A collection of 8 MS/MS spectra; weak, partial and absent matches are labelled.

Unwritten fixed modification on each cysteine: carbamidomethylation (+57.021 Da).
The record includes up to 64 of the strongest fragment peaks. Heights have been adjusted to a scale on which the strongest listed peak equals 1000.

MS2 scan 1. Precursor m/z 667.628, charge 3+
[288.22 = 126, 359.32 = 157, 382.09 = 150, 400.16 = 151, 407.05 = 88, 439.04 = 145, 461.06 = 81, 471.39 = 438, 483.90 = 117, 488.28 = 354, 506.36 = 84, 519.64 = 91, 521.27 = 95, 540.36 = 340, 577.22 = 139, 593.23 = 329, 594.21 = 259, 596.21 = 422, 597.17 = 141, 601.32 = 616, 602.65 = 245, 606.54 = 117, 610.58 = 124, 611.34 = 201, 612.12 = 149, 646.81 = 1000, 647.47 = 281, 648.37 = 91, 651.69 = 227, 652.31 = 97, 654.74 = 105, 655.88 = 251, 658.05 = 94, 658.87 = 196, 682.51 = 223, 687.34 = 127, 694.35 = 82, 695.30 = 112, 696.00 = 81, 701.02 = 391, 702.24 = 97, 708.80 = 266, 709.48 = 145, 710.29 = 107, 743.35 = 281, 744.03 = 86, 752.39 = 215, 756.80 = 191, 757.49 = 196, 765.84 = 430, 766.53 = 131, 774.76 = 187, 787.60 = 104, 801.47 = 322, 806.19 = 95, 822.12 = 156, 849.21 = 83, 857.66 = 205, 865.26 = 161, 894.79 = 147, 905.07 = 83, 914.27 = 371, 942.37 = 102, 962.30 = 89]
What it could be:
- AAASVAS[Phospho]APSS[Phospho]PGGELEALR	leaning, 65%
- AAASVAS[Phospho]APS[Phospho]SPGGELEALR	doubtful, 10%
- AAASVASAPS[Phospho]S[Phospho]PGGELEALR	doubtful, 10%
- AAAS[Phospho]VASAPSS[Phospho]PGGELEALR	doubtful, 5%
Localization is not certain.
Precursor neutral mass: 1999.862 Da
Annotated peaks for the first candidate: 288.22 = y2, 359.32 = y3, 400.16 = b5, 471.39 = b6 or y9 2+, 488.28 = y4, 540.36 = b7-H3PO4, 601.32 = y5, 611.34 = b8-H3PO4, 646.81 = y12 2+, 682.51 = y13 2+, 701.02 = b15 2+, 765.84 = y14 2+, 787.60 = y7, 801.47 = y15 2+, 806.19 = b9, 822.12 = b17 2+, 857.66 = b18 2+, 914.27 = b19 2+

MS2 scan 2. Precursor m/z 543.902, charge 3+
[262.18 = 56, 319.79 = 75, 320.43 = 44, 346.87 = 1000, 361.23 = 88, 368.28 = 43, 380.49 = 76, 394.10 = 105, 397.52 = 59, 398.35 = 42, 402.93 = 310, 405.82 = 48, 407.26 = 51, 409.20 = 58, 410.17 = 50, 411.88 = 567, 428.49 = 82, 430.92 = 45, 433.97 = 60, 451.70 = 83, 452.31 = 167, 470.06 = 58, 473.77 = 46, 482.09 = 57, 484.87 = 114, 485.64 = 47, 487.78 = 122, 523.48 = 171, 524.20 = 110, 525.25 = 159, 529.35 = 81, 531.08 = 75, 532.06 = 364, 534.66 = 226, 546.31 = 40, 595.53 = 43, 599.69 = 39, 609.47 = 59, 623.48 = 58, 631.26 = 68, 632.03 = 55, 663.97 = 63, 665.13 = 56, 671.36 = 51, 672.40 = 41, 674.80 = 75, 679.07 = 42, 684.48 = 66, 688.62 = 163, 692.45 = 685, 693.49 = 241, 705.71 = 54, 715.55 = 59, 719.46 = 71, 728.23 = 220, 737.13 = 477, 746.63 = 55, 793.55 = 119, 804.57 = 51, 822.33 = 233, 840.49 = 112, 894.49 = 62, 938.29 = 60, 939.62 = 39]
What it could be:
- SSGT[Phospho]HWTTPADYVK	doubtful, 35%
- SS[Phospho]GTHWTTPADYVK	doubtful, 30%
- S[Phospho]SGTHWTTPADYVK	doubtful, 30%
Localization is not certain.
Precursor neutral mass: 1628.684 Da
Annotated peaks for the first candidate: 319.79 = b6-H3PO4 2+, 346.87 = y6 2+, 397.52 = y7 2+, 409.20 = y3, 452.31 = b5-H3PO4, 524.20 = y4, 532.06 = y9-H2O 2+ or b5-H2O, 609.47 = y10 2+, 692.45 = y6, 728.23 = y12 2+, 793.55 = y7, 840.49 = b8-H3PO4, 894.49 = y8, 938.29 = b8

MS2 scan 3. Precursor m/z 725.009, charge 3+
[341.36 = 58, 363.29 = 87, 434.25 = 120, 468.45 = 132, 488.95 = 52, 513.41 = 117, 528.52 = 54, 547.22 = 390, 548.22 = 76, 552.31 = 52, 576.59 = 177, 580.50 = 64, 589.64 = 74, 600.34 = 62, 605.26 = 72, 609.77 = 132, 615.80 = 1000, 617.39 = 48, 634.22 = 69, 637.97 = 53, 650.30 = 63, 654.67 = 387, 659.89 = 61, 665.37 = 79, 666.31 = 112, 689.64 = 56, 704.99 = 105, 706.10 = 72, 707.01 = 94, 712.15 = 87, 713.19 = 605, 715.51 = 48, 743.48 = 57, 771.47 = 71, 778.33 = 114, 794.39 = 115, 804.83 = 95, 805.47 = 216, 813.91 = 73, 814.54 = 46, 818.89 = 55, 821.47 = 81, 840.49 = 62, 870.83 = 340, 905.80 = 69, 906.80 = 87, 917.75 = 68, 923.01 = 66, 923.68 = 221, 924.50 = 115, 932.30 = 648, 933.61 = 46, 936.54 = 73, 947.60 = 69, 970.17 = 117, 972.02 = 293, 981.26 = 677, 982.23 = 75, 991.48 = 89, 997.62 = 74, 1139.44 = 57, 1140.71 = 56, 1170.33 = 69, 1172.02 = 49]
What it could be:
- VIPPPS[Phospho]PGVFS[Phospho]PGSFLATSR	fairly confident, 85%
- none of these	doubtful, 15%
Calculated monoisotopic mass: 2172.0058 Da | Share of listed intensity explained: 40% | Backbone bonds with an ion: 5 of 19 | Precursor neutral mass: 2172.005 Da
Annotated peaks: 363.29 = y3, 434.25 = y4, 468.45 = y9 2+, 547.22 = y5, 548.22 = y5 13C, 576.59 = y11-H3PO4 2+, 654.67 = y13-H3PO4 2+, 804.83 = b15-H2O 2+, 813.91 = b15 2+, 821.47 = b16-H3PO4 2+ or y8-NH3, 870.83 = b16 2+, 932.30 = y17 2+ or y18-H3PO4 2+, 972.02 = y18-H2O 2+, 981.26 = y18 2+, 1140.71 = b11-H3PO4

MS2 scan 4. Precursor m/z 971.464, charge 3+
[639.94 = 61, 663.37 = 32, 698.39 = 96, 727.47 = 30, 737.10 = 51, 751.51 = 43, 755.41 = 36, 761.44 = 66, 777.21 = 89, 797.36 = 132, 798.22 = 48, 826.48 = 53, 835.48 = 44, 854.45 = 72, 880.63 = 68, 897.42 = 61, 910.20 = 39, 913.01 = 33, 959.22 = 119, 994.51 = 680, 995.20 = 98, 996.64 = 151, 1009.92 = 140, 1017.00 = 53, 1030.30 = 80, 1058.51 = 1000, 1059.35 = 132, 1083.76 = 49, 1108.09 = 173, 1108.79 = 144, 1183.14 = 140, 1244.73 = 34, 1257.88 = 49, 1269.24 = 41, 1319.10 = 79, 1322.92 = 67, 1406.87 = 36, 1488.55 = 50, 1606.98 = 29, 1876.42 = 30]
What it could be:
- AVDLADLVGAAPAELTAASSKLS[Phospho]AGS[Phospho]GPGR	doubtful, 20%
- AVDLADLVGAAPAELT[Phospho]AASSKLSAGS[Phospho]GPGR	doubtful, 15%
- AVDLADLVGAAPAELT[Phospho]AAS[Phospho]SKLSAGSGPGR	doubtful, 10%
- AVDLADLVGAAPAELT[Phospho]AASS[Phospho]KLSAGSGPGR	doubtful, 10%
- none of these	tentative, 45%
Localization is not certain.
Precursor neutral mass: 2911.370 Da
Annotated peaks for the first candidate: 639.94 = y19 3+, 698.39 = b7, 761.44 = y16-H3PO4 2+, 797.36 = b8, 798.22 = b8 13C, 854.45 = b9, 897.42 = a10, 959.22 = y19 2+, 994.51 = y20 2+, 996.64 = b11, 1009.92 = y22-H3PO4 2+, 1030.30 = y21 2+, 1058.51 = y22 2+, 1257.88 = y26 2+, 1322.92 = y28-H3PO4 2+, 1406.87 = b15, 1488.55 = y15-H2O

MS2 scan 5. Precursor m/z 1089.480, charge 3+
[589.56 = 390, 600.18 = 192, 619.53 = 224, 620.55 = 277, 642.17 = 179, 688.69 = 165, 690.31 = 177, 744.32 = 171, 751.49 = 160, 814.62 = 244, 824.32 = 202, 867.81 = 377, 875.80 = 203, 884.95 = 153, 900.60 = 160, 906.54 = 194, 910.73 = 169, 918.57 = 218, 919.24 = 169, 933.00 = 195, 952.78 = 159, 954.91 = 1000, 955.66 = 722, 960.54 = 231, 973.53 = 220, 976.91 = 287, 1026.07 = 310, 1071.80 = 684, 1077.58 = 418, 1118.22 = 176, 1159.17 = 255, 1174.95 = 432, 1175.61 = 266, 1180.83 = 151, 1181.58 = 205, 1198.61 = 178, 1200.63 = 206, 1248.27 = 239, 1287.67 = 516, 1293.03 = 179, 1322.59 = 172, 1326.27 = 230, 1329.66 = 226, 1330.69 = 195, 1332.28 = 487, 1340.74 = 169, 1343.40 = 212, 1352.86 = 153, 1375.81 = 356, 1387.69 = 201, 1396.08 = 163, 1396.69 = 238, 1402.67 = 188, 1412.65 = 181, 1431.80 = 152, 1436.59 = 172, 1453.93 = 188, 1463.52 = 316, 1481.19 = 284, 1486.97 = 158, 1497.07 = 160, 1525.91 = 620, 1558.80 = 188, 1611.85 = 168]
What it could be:
- AAGSALS[Phospho]TQS[Phospho]LDNAM[Oxidation]DAQAAGQIETVAATGAAK	doubtful, 25%
- AAGS[Phospho]ALSTQS[Phospho]LDNAM[Oxidation]DAQAAGQIETVAATGAAK	doubtful, 25%
- AAGS[Phospho]ALS[Phospho]TQSLDNAM[Oxidation]DAQAAGQIETVAATGAAK	doubtful, 10%
- AAGSALST[Phospho]QS[Phospho]LDNAM[Oxidation]DAQAAGQIETVAATGAAK	doubtful, 10%
- none of these	doubtful, 30%
Localization is not certain.
Precursor neutral mass: 3265.418 Da
Annotated peaks for the first candidate: 589.56 = y7, 744.32 = y16 2+, 900.60 = y10-H2O, 910.73 = y19 2+, 918.57 = y10, 954.91 = b18 2+, 976.91 = b20-H3PO4 2+, 1026.07 = b20 2+, 1174.95 = b23 2+, 1200.63 = y24 2+, 1287.67 = y14, 1326.27 = b27-H3PO4 2+, 1340.74 = y15-H2O, 1486.97 = y16

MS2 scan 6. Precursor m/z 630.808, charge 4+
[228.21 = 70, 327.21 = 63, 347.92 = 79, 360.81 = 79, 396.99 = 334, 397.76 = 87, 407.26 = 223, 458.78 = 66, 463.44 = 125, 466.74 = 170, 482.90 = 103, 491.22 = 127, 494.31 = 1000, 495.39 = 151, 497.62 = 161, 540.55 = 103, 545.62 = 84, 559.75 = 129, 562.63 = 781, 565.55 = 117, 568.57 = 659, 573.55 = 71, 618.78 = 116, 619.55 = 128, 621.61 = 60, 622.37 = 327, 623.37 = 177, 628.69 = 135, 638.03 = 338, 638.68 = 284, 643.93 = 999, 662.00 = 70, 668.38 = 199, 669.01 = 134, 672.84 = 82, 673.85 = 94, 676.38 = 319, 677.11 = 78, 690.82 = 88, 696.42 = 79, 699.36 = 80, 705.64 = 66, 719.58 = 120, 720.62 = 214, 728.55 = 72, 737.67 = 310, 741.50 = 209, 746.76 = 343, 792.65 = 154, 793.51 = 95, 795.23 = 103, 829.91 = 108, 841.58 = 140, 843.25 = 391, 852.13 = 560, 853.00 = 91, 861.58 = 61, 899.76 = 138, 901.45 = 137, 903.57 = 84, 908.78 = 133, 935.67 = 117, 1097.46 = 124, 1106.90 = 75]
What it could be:
- AREPELSVSHSAASS[Phospho]PNLISPYK	tentative, 60%
- AREPELS[Phospho]VSHSAASSPNLISPYK	doubtful, 10%
- AREPELSVSHSAAS[Phospho]SPNLISPYK	doubtful, 10%
- AREPELSVS[Phospho]HSAASSPNLISPYK	doubtful, 10%
Localization is not certain.
Precursor neutral mass: 2519.203 Da
Annotated peaks for the first candidate: 228.21 = b2, 360.81 = y6 2+, 407.26 = y3, 494.31 = y4, 495.39 = y4 13C, 568.57 = b17-H3PO4 3+, 628.69 = y11 2+, 643.93 = b19-H3PO4 3+, 668.38 = b13 2+ or a6, 676.38 = b19 3+, 696.42 = b6, 720.62 = y6, 746.76 = b15-H3PO4 2+, 795.23 = b16-H3PO4 2+ or b15 2+, 852.13 = b17-H3PO4 2+, 908.78 = b18-H3PO4 2+

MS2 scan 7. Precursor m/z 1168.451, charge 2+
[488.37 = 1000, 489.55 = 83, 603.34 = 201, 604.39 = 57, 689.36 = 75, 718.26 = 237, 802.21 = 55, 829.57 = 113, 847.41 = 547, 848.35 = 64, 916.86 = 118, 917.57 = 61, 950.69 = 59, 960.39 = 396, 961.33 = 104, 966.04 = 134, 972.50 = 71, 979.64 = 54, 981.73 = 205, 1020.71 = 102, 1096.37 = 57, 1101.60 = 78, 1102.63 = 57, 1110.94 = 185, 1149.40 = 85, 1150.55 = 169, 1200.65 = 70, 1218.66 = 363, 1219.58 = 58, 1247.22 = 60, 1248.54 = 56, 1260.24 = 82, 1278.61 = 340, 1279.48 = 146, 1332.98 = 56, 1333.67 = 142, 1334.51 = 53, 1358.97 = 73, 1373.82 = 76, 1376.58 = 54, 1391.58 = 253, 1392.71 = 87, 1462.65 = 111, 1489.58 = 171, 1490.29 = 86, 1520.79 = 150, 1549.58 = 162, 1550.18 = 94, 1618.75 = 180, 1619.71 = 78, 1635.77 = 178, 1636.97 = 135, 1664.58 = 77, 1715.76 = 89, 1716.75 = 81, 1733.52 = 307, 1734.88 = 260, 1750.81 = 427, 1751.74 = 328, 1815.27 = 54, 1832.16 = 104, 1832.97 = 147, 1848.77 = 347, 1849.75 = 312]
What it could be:
- IYEVS[Phospho]DSEDEELEDDPSER	fairly confident, 95%
Calculated monoisotopic mass: 2334.8901 Da | Share of listed intensity explained: 77% | Backbone bonds with an ion: 11 of 18 | Precursor neutral mass: 2334.887 Da
Annotated peaks: 488.37 = y4, 489.55 = y4 13C, 603.34 = y5, 604.39 = y5 13C, 689.36 = b6-H3PO4, 718.26 = y6, 847.41 = y7, 848.35 = y7 13C, 960.39 = y8, 961.33 = y8 13C, 966.04 = y16 2+, 981.73 = y17-H3PO4 2+, 1149.40 = b10-H3PO4, 1200.65 = y10-H2O, 1218.66 = y10, 1278.61 = b11-H3PO4, 1279.48 = b11-H3PO4 13C, 1333.67 = y11, 1334.51 = y11 13C, 1376.58 = b11, 1391.58 = b12-H3PO4, 1392.71 = b12-H3PO4 13C, 1462.65 = y12, 1489.58 = b12, 1520.79 = b13-H3PO4, 1549.58 = y13, 1618.75 = b13, 1619.71 = b13 13C, 1635.77 = b14-H3PO4, 1664.58 = y14, 1715.76 = b14-H2O, 1716.75 = b14-H2O 13C, 1733.52 = b14 or y15-H3PO4, 1750.81 = b15-H3PO4, 1751.74 = b15-H3PO4 13C, 1832.97 = y16-H3PO4, 1848.77 = b15, 1849.75 = b15 13C

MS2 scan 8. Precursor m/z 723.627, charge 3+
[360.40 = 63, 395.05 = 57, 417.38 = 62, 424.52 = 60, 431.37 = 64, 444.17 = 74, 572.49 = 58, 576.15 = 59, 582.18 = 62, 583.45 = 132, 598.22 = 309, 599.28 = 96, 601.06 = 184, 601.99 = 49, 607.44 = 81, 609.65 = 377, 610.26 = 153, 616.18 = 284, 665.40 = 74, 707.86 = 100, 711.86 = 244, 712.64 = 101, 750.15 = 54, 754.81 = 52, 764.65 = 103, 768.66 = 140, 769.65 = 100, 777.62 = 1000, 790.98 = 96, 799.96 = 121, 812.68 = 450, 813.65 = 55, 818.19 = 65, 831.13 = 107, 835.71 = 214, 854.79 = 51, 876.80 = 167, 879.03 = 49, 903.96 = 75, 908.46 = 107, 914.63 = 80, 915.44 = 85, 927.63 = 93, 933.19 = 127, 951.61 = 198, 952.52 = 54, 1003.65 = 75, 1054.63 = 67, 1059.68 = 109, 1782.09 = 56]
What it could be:
- EDATGAAS[Phospho]PAPM[Oxidation]DTDAPGDGVK	fairly confident, 90%
Calculated monoisotopic mass: 2167.8617 Da | Share of listed intensity explained: 50% | Backbone bonds with an ion: 7 of 21 | Precursor neutral mass: 2167.859 Da
Annotated peaks: 417.38 = b4, 572.49 = y6, 598.22 = b12 2+, 601.06 = y12-H2O 2+ or y12-NH3 2+, 609.65 = y12 2+, 616.18 = b7, 750.15 = b16-H3PO4 2+, 754.81 = b15-H2O 2+, 768.66 = y15-H2O 2+ or y15-NH3 2+, 777.62 = y15 2+, 812.68 = y16 2+, 876.80 = y18 2+ or b18 2+, 927.63 = y19 2+, 933.19 = b10-H2O

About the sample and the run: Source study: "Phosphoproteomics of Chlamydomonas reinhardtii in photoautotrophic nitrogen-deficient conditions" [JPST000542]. The study asks which phosphorylation events depend on the kinase TAR1 in Chlamydomonas reinhardtii under photoautotrophic nitrogen-deficient conditions with air containing 5% CO2. Wild type, the tar1-1 mutant and a third line (C1, probably a complemented line) were sampled at 0, 0.5 and 6 h, with four replicates each, for phosphoproteomics. The proteins underwent trypsin digestion. The instrument was LTQ Orbitrap. Fragment masses are of low resolution, good to about 0.5 m/z.